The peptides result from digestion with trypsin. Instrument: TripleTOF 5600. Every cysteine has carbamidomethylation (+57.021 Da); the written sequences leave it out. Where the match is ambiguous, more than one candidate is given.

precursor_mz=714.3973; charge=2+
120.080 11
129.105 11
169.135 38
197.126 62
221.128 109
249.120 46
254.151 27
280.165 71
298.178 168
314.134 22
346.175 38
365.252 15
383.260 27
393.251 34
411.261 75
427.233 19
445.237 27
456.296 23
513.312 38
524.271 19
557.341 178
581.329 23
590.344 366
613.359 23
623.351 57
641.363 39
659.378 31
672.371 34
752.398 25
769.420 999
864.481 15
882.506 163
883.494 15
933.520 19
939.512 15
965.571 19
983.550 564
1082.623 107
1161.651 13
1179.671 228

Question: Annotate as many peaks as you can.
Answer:
120.080 F immonium
221.128 a2
249.120 b2
280.165 int. PVT-18
298.178 int. PVT
314.134 int. PDT
346.175 b3
411.261 int. PVTL
427.233 b4-18
445.237 b4
456.296 y4
524.271 int. PDTPL
557.341 y5
581.329 y11-18(2+)
590.344 y11(2+)
641.363 b6-18
659.378 b6
672.371 y6
752.398 y7-17
769.420 y7
864.481 y8-18
882.506 y8
983.550 y9
1082.623 y10
1161.651 y11-18
1179.671 y11

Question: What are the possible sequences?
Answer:
  TFPVTLPDTPLAR - firm

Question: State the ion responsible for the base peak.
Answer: The ion observed at m/z 769.420 is y7. It represents the last 7 residues (PDTPLAR), charge 1+.